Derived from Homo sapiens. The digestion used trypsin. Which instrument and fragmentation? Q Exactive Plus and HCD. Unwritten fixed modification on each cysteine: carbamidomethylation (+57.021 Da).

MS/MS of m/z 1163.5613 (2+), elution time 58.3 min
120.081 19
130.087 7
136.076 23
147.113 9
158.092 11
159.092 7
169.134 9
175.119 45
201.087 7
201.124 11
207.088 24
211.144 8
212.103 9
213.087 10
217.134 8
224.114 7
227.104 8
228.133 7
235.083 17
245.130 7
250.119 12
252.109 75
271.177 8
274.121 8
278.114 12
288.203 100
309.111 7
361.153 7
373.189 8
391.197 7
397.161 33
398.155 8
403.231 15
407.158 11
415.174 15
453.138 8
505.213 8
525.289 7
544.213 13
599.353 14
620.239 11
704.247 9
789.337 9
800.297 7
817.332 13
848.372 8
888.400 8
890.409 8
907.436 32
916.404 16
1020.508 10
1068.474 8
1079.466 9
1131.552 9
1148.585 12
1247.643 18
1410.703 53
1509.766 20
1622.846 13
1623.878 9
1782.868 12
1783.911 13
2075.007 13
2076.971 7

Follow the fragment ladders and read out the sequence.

With a charge of 2+, the precursor at m/z 1163.5613 amounts to 2325.108 Da as a neutral molecule.

y-ion ladder, read starting at the C-terminus, from H2O plus a proton (19.018):
y1 175.119: +156.101 = R
y2 288.203: +113.084 = L/I
y3 403.231: +115.028 = D
y? 907.436: +504.205 = a gap that this step does not resolve
y? 1020.508: +113.072 = L/I
y? 1148.585: +128.077 = Q
y? 1247.643: +99.058 = V
y? 1410.703: +163.060 = Y
y? 1509.766: +99.063 = V
y? 1622.846: +113.080 = L/I
y? 1782.868: +160.022 = C(+57.02)
The whole peptide (MH+) lies 543.25 above the last y ion, matching a gap that this step does not resolve

From the N-terminus, the b series, with one proton (1.007) as its origin:
b2 252.109: +251.102 = maybe H + N; order not shown
b3 415.174: +163.065 = Y
b4 544.213: +129.039 = E
b5 704.247: +160.034 = C(+57.02)
b6 817.332: +113.085 = L/I
b7 916.404: +99.072 = V
b8 1079.466: +163.062 = Y

What the steps support is <gap 251.102>YECLVYVQL<gap 504.205>DLR; they leave the rest open. Read L as L or I.

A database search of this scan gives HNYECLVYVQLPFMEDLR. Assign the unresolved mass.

251.102 = HN (calculated 251.102)
504.205 = PFME (calculated 504.204)
The peptide's calculated mass is 2325.092 Da.

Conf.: confident, 99%
Fragment annotation: 288.203: y2; 252.109: b2; 1410.703: y11; 175.119: y1; 397.161: b3-H2O; 907.436: y7; 136.076: imm. Y; 1509.766: y12; 120.081: imm. F; 1247.643: y10; 235.083: b2-NH3; 916.404: b7; 415.174: b3; 403.231: y3; 817.332: b6; 2075.007: y16; 544.213: b4; 1622.846: y13; 278.114: internal NY; 250.119: internal NY-CO; 1782.868: y14; 1148.585: y9; 407.158: internal NYE; 158.092: y1-NH3; 620.239: internal PFMED; 1020.508: y8; 1079.466: b8; 704.247: b5; 789.337: a6; 1131.552: y9-NH3; 890.409: y7-NH3; 373.189: internal CLV; 217.134: internal PF-CO; 211.144: internal LP; 505.213: internal PFME; 271.177: y2-NH3; 888.400: a7; 274.121: internal CL; 228.133: internal VQ; 800.297: b6-NH3; 245.130: internal PF; 391.197: internal YVQ; 224.114: a2